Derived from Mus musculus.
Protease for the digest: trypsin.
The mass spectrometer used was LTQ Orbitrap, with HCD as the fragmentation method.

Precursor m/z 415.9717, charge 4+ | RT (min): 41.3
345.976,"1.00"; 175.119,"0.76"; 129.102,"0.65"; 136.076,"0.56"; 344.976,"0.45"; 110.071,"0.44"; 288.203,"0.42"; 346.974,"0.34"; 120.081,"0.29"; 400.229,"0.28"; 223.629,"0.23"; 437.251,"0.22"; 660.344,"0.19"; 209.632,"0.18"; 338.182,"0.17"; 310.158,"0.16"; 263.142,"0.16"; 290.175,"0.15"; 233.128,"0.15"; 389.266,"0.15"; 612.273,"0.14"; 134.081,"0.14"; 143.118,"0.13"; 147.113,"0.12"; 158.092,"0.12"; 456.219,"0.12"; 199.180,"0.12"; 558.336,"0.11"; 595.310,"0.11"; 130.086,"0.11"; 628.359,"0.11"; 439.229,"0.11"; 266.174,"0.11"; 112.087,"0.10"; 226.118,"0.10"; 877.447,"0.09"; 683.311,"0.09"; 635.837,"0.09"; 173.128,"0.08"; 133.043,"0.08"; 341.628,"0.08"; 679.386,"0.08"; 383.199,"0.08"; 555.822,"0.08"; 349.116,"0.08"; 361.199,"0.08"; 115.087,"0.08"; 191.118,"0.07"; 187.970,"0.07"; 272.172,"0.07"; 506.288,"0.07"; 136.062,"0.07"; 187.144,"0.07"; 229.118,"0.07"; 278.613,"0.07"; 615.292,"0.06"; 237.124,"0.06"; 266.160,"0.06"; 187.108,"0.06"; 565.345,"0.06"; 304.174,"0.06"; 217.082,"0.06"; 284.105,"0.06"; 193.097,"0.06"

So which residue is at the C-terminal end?
It is arginine (R).

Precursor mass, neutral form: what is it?
1659.858 Da, obtained as 4 × (m/z − 1.00728).

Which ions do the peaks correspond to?
175.119 y(1) +R; 338.182 y(2) +Y; 437.251 y(3) +V; 565.345 y(4) +K; 679.386 y(5) +N; 266.160 b(2) +HK; 304.174 b(5)²⁺ +PML; 158.092 y(1)-NH3; 877.447 y(7)-CH4SO; 110.071 H immonium; 112.087 R-NH3 immonium; 136.076 Y immonium

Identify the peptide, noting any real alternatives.
#1 HKPMLIDM[Oxidation]NKVYR - probable
#2 HKPM[Oxidation]LIDMNKVYR - unlikely

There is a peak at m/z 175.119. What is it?
Peak m/z 175.119 -> y(1): the last residue (R), charge 1+.

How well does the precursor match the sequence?
The theoretical m/z is 415.9720, which gives an error of -0.7 ppm.